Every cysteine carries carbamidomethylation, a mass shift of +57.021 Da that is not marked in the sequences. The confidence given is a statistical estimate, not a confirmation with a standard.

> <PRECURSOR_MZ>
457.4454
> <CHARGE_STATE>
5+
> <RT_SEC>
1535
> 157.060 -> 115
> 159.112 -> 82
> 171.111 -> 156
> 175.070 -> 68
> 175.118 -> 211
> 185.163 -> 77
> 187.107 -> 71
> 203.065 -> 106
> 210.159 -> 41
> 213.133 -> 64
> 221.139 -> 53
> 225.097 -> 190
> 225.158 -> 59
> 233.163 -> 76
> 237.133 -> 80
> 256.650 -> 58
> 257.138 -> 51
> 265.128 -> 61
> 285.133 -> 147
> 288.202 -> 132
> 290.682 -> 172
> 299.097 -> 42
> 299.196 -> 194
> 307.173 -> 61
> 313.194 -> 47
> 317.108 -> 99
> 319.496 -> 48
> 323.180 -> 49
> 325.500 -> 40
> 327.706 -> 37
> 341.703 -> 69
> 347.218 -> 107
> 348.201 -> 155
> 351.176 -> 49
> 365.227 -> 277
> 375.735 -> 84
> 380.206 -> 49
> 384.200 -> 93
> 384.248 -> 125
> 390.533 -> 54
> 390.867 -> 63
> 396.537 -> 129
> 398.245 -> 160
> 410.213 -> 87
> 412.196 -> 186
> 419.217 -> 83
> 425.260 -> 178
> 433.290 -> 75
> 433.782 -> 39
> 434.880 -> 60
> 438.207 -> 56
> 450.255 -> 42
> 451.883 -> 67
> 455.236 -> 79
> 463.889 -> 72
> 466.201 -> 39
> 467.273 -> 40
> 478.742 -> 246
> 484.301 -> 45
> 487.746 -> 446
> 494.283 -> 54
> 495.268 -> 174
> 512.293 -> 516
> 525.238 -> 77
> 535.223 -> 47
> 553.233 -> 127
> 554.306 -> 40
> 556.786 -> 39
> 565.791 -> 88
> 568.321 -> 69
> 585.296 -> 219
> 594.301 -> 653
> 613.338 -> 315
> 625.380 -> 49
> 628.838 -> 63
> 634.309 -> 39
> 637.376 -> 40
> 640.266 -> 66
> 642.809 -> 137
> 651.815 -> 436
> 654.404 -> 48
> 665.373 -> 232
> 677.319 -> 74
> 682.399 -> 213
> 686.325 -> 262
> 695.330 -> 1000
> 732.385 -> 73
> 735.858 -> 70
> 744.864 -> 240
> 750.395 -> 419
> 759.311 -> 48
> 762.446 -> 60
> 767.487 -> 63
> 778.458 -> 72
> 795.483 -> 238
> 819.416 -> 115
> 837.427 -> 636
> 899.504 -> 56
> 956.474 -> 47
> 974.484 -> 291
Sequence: KVHFLGLVSDGGVHSHTSHLR
Estimated confidence: 99%
Alternatives: n/a
PTMs: none | Molecular formula: C101H159N33O28 | Calculated mass: 2282.2032 Da | Intensity explained: 80% | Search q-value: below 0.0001 | Organism: Flavobacterium johnsoniae | Observed mass: 2282.191 Da
Interpreted peaks:
159.112 → internal VS-CO
171.111 → internal LG
175.070 → internal SD-CO
175.118 → y(1)
187.107 → internal VS
203.065 → internal SD
210.159 → b(2)-H2O
213.133 → y(3)²⁺
225.097 → internal HS
237.133 → internal VH
256.650 → b(4)²⁺
257.138 → internal HF-CO
285.133 → internal HF
288.202 → y(2)
307.173 → y(5)²⁺
313.194 → b(5)²⁺
317.108 → internal SDGG
325.500 → y(8)³⁺
341.703 → b(6)²⁺
347.218 → b(3)-H2O
348.201 → b(3)-NH3
351.176 → internal GGVH
365.227 → b(3)
384.200 → internal VHF
396.537 → y(11)³⁺
398.245 → b(7)²⁺
410.213 → y(7)-H2O²⁺
419.217 → y(7)²⁺
425.260 → y(3)
434.880 → y(12)³⁺
455.236 → internal HFLG
463.889 → y(13)³⁺
478.742 → y(8)-H2O²⁺
484.301 → a(4)
487.746 → y(8)²⁺
494.283 → b(4)-H2O
495.268 → b(4)-NH3
512.293 → b(4)
556.786 → y(10)-H2O²⁺
565.791 → y(10)²⁺
585.296 → y(11)-H2O²⁺
594.301 → y(11)²⁺
613.338 → y(5)
625.380 → b(5)
642.809 → y(12)-H2O²⁺
651.815 → y(12)²⁺
654.404 → a(6)
665.373 → b(6)-NH3
682.399 → b(6)
686.325 → y(13)-H2O²⁺
695.330 → y(13)²⁺
732.385 → y(6)-H2O
735.858 → y(14)-H2O²⁺
744.864 → y(14)²⁺
750.395 → y(6)
767.487 → a(7)
778.458 → b(7)-NH3
795.483 → b(7)
819.416 → y(7)-H2O
837.427 → y(7)
956.474 → y(8)-H2O
974.484 → y(8)

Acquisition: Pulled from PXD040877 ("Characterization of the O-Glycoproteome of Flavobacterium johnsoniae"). Derived from Flavobacterium johnsoniae UW101. Sample details: strain: UW101; material: soluble fraction; extract: SDS-PAGE gel bands, trypsin digest. Digestion enzyme: trypsin. Source instrument: Orbitrap Fusion Lumos.